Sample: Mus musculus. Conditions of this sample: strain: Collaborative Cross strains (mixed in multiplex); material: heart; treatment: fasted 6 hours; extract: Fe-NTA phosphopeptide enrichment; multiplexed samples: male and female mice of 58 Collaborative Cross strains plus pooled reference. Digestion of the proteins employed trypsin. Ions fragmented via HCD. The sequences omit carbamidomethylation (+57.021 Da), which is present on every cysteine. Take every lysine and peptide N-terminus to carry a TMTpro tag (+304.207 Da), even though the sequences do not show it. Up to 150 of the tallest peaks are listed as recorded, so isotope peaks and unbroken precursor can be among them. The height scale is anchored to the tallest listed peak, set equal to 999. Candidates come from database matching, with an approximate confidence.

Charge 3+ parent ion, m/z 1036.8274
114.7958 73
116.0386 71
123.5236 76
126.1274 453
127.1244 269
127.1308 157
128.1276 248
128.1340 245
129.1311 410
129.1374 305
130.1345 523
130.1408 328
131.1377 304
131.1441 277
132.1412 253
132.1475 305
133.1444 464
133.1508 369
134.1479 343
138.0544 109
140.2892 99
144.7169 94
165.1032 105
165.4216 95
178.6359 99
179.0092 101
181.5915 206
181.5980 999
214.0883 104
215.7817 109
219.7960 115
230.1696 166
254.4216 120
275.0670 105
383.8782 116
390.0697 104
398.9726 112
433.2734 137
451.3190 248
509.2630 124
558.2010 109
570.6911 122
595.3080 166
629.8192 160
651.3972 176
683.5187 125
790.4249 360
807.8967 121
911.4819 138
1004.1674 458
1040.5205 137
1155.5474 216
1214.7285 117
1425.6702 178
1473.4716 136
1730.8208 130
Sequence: QLEDERNS[+79.9663]LQDQLDEEMEAK (confidence 0.99)
Monoisotopic mass: 3107.4615 Da; Precursor error: -0.4 ppm; From protein: Myosin-11 (Myh11, O08638); Position in protein: 1340-1359; Order taken from the database: L2-D4, E5-N7, S8-L13, E16-M17, E18-A19
Assigned peaks:
m/z 126.1274: reporter ion
m/z 127.1244: reporter ion
m/z 127.1308: reporter ion
m/z 128.1276: reporter ion
m/z 128.1340: reporter ion
m/z 129.1311: reporter ion
m/z 129.1374: reporter ion
m/z 130.1345: reporter ion
m/z 130.1408: reporter ion
m/z 131.1377: reporter ion
m/z 131.1441: reporter ion
m/z 132.1412: reporter ion
m/z 132.1475: reporter ion
m/z 133.1444: reporter ion
m/z 133.1508: reporter ion
m/z 134.1479: reporter ion
m/z 433.2734: b1
m/z 451.3190: y1
m/z 595.3080: b7²⁺
m/z 629.8192: b8-H3PO4²⁺
m/z 651.3972: y3
m/z 790.4249: b4
m/z 807.8967: b11-H3PO4²⁺
m/z 911.4819: y5
m/z 1004.1674: precursor-H3PO4³⁺
m/z 1040.5205: y6
m/z 1155.5474: y7